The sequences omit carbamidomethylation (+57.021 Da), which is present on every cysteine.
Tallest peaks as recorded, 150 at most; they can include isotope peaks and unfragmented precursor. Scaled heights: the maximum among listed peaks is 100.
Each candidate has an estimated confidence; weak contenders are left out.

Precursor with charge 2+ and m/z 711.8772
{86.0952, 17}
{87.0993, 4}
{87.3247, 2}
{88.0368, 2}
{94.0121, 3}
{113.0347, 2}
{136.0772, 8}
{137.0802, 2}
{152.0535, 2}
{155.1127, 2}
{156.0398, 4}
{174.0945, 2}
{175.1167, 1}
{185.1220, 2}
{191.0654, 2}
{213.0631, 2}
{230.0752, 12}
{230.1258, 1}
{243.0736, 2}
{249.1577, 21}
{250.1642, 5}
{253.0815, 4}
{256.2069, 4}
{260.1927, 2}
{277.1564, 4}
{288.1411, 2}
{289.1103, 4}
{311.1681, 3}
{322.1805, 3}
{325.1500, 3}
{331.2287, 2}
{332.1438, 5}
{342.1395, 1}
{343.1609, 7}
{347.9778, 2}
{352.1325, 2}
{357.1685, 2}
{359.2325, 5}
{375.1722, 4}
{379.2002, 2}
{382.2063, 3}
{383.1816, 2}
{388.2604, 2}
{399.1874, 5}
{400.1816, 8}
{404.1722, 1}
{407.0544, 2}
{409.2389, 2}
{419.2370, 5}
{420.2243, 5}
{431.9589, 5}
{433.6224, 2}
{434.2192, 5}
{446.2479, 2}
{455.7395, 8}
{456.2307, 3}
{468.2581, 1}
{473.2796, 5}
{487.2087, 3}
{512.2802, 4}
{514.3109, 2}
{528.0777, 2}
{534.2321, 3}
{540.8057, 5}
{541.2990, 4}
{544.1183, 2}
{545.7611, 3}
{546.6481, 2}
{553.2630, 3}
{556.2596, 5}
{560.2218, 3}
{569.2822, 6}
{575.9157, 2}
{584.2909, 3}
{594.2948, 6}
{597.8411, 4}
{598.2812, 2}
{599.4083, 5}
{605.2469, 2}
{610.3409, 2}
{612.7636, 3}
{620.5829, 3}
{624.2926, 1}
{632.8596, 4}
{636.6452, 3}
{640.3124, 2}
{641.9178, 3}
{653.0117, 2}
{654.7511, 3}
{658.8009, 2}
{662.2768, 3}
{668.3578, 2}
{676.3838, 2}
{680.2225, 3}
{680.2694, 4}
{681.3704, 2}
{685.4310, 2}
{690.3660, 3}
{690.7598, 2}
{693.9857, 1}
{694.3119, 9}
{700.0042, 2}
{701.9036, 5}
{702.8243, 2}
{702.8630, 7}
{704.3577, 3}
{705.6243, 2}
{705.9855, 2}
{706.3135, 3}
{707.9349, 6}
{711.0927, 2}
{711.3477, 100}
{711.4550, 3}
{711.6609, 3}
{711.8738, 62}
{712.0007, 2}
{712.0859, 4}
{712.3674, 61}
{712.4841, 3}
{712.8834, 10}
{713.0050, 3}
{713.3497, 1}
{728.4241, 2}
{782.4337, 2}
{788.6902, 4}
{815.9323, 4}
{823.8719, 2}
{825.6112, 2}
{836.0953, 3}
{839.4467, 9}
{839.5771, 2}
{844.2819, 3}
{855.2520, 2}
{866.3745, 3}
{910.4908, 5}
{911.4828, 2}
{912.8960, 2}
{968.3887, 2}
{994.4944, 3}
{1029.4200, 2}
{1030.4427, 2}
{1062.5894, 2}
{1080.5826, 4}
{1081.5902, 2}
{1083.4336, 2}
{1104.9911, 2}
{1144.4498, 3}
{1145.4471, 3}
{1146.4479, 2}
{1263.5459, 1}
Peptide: [+43.0058]-DAIGIAGTAHNALR
Confidence: 0.75
Assigned peaks: 711.8738 prec(2+), 86.0952 immonium L/I, 230.0752 b2, 839.4467 y8, 455.7395 y9(2+), 400.1816 b4, 702.8630 prec-H2O(2+), 343.1609 b3, 910.4908 y9, 473.2796 y4, 540.8057 y11(2+), 420.2243 y8(2+), 359.2325 y3, 632.8596 y13(2+), 87.0993 immonium L/I isotope, 512.2802 y10(2+), 1080.5826 y11, 325.1500 b3-H2O, 584.2909 b6, 610.3409 y5, 782.4337 y7, 1062.5894 y11-H2O, 1081.5902 y11 isotope, 681.3704 y6, 175.1167 y1

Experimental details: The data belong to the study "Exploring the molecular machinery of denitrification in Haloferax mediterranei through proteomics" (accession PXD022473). The origin of the sample is Haloferax mediterranei ATCC 33500. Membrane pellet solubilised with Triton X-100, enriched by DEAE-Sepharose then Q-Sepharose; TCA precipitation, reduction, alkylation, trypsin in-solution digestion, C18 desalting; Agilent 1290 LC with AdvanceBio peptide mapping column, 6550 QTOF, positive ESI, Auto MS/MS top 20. Sample conditions: strain: R-4 (ATCC 33500); material: membrane fraction (detergent micelles); genotype: wild type; treatment: anaerobic with 50 mM nitrate (denitrifying); time: 6 days anaerobic incubation; medium: 20% salt water with 0.5% yeast extract; extract: Triton X-100 solubilised membrane proteins; method: reversed-phase peptide LC, positive ESI QTOF, Auto MS/MS. Digest: trypsin. Fragmentation method: CID.